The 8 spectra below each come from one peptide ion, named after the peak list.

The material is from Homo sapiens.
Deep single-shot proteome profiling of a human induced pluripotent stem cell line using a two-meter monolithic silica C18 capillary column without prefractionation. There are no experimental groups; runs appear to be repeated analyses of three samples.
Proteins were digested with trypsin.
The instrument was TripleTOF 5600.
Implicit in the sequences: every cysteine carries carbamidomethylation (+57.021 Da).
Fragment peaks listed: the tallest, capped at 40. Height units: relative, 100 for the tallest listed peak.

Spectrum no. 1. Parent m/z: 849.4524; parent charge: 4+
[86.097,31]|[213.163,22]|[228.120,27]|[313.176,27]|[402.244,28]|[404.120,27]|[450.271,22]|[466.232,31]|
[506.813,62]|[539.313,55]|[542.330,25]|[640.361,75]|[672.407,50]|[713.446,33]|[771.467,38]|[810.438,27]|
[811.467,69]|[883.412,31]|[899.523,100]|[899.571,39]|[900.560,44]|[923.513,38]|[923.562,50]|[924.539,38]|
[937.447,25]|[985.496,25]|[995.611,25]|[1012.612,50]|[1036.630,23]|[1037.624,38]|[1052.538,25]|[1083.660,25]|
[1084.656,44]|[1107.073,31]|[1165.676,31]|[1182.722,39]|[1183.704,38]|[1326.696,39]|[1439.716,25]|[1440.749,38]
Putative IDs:
1. SVFKPIVQIAVIENSESLDCQLLAVTHAGVR isolated at M+1 - probable
Annotated peaks:
| m/z | ion |
|---|---|
| 86.097 | imm(L/I) |
| 402.244 | y4 |
| 404.120 | int(DCQ) |
| 450.271 | b8^2+ |
| 506.813 | b9^2+ |
| 539.313 | y5 |
| 542.330 | b10^2+ |
| 640.361 | y6 |
| 672.407 | b6 |
| 771.467 | b7 |
| 899.523 | b8 |
| 985.496 | y18^2+ |
| 995.611 | b9-NH3 |
| 1012.612 | b9 |
| 1036.630 | y10 |
| 1037.624 | y10 isotope |
| 1083.660 | b10 |
| 1084.656 | b10 isotope |
| 1107.073 | b20-NH3^2+ |
| 1165.676 | b11-NH3 |
| 1182.722 | b11 |
| 1439.716 | y13 |

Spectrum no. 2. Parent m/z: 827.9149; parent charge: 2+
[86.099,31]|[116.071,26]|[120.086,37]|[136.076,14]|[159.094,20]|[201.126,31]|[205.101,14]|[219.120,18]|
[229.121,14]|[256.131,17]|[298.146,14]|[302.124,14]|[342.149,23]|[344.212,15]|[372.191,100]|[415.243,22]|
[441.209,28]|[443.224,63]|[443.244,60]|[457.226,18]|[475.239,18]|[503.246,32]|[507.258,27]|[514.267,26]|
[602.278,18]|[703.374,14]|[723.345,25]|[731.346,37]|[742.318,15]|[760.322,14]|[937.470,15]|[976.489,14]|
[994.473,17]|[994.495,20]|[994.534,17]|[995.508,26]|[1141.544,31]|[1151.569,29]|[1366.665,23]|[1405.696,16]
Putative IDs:
1. [Gln->pyro-Glu]-QLFAAFGTLTDCSLK - secure
Annotated peaks:
| m/z | ion |
|---|---|
| 86.099 | imm(L/I) |
| 372.191 | b3 |
| 443.224 | b4 |
| 507.258 | y4 |
| 514.267 | b5 |
| 723.345 | y6 |
| 937.470 | y8 |
| 976.489 | y9-H2O |
| 994.495 | y9 |
| 1141.544 | y10 |

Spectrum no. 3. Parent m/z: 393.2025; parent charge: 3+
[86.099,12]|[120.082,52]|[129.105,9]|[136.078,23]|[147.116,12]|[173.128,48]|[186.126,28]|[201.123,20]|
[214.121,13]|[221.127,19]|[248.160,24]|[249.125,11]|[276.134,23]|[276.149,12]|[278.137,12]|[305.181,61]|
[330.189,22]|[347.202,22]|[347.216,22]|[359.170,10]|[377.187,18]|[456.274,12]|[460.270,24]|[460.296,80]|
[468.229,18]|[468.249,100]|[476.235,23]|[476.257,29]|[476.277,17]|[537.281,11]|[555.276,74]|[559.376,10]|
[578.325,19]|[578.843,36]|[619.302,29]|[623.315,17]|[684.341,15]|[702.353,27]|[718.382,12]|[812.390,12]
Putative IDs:
1. VTFQFSYGTK - secure
Annotated peaks:
| m/z | ion |
|---|---|
| 120.082 | imm(F) |
| 136.078 | imm(Y) |
| 173.128 | a2 |
| 201.123 | b2 |
| 221.127 | int(TF-CO) |
| 248.160 | y2 |
| 249.125 | int(TF) |
| 276.134 | int(FQ) |
| 278.137 | y5^2+ |
| 305.181 | y3 |
| 468.249 | y4 |
| 476.257 | b4 |
| 555.276 | y5 |
| 623.315 | b5 |
| 684.341 | y6-H2O |
| 702.353 | y6 |
| 812.390 | y7-H2O |

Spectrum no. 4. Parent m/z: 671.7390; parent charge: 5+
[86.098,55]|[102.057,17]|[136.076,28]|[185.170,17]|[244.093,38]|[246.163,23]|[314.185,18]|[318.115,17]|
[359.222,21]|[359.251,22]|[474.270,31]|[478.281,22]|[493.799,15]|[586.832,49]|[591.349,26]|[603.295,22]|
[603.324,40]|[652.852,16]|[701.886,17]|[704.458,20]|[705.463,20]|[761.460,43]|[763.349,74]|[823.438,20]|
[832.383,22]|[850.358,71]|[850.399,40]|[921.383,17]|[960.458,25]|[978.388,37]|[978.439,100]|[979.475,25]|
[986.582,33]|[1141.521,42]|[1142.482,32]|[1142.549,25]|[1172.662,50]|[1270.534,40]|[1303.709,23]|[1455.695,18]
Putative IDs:
1. VLGAHILGPGAGEMVNEAALALEYGASCEDIAR - probable
Annotated peaks:
| m/z | ion |
|---|---|
| 86.098 | imm(L/I) |
| 102.057 | imm(E) |
| 136.076 | imm(Y) |
| 244.093 | int(NE) |
| 246.163 | y2 |
| 318.115 | int(GEM) |
| 474.270 | y4 |
| 478.281 | b5 |
| 493.799 | b11^2+ |
| 586.832 | b13^2+ |
| 603.324 | y5 |
| 701.886 | b15^2+ |
| 704.458 | b7 |
| 761.460 | b8 |
| 763.349 | y6 |
| 823.438 | b17^2+ |
| 832.383 | y7-H2O |
| 978.439 | y9 |
| 986.582 | b11 |
| 1141.521 | y10 |
| 1172.662 | b13 |
| 1270.534 | y11 |
| 1303.709 | b14 |

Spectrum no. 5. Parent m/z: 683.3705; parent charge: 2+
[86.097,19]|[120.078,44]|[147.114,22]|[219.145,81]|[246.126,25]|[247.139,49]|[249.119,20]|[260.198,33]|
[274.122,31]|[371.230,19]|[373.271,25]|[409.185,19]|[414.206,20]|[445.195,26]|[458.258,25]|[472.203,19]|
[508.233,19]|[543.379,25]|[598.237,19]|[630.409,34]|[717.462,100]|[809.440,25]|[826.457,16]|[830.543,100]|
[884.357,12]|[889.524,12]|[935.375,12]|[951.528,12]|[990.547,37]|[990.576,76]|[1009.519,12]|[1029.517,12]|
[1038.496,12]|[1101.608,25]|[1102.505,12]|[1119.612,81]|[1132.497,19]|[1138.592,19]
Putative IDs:
1. VFECISSGIILK - secure
Annotated peaks:
| m/z | ion |
|---|---|
| 86.097 | imm(L/I) |
| 120.078 | imm(F) |
| 147.114 | y1 |
| 219.145 | a2 |
| 247.139 | b2 |
| 260.198 | y2 |
| 274.122 | int(CI) |
| 371.230 | int(SGII) |
| 543.379 | y5 |
| 630.409 | y6 |
| 717.462 | y7 |
| 830.543 | y8 |
| 990.576 | y9 |
| 1101.608 | y10-H2O |
| 1119.612 | y10 |

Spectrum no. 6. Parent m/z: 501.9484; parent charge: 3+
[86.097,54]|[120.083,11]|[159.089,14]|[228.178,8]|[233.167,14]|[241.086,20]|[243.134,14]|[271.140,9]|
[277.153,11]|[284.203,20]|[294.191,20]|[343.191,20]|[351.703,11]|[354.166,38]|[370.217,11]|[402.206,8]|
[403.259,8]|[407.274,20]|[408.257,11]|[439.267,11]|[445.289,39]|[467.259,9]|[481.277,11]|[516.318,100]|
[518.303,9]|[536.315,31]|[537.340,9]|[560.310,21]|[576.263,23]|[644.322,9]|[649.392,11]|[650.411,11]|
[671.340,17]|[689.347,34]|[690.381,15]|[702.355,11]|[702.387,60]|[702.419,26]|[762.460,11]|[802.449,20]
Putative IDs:
1. LGLFEELWAAQVK - probable
Annotated peaks:
| m/z | ion |
|---|---|
| 86.097 | imm(L/I) |
| 120.083 | imm(F) |
| 159.089 | imm(W) |
| 243.134 | int(EL) |
| 271.140 | int(AAQ) |
| 284.203 | b3 |
| 343.191 | y6-NH3^2+ |
| 351.703 | y6^2+ |
| 516.318 | y5 |
| 560.310 | b5 |
| 671.340 | b6-H2O |
| 689.347 | b6 |
| 702.387 | y6 |
| 802.449 | b7 |

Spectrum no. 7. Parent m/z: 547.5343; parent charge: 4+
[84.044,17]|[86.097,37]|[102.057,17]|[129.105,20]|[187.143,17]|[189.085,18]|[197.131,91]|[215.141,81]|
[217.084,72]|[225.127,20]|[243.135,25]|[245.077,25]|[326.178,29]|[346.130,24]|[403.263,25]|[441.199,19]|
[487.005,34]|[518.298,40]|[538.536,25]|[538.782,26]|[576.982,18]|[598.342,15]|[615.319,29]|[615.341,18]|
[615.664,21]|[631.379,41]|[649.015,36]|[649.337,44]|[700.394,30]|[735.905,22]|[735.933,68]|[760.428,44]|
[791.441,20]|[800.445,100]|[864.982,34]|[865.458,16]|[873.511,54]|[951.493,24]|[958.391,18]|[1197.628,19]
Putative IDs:
1. ELTDEEAERLQLEIDQKK - secure
Annotated peaks:
| m/z | ion |
|---|---|
| 84.044 | imm(E-H2O) |
| 86.097 | imm(L/I) |
| 215.141 | a2 |
| 217.084 | int(TD) |
| 225.127 | b2-H2O |
| 243.135 | b2 |
| 245.077 | int(DE) |
| 403.263 | y3 |
| 441.199 | b4-H2O |
| 487.005 | y16^4+ |
| 518.298 | y4 |
| 576.982 | y14^3+ |
| 615.319 | y15^3+ |
| 631.379 | y5 |
| 700.394 | y11^2+ |
| 735.905 | y12^2+ |
| 760.428 | y6 |
| 791.441 | y13-H2O^2+ |
| 800.445 | y13^2+ |
| 873.511 | y7 |

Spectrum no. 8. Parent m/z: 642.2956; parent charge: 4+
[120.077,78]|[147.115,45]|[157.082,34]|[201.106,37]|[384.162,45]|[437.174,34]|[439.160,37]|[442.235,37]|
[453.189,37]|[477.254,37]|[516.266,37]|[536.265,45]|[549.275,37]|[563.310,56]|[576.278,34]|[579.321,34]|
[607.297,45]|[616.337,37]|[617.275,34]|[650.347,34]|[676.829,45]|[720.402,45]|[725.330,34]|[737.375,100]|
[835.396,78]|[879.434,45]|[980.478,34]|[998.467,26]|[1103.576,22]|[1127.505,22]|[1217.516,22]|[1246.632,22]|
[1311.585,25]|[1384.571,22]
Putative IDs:
1. LCYVALDFEQEM[Oxidation]ATAASSSSLEK - probable
Annotated peaks:
| m/z | ion |
|---|---|
| 147.115 | y1 |
| 536.265 | b4 |
| 563.310 | y5 |
| 607.297 | b5 |
| 650.347 | y6 |
| 737.375 | y7 |
| 835.396 | b7 |
| 879.434 | y9 |
| 980.478 | y10 |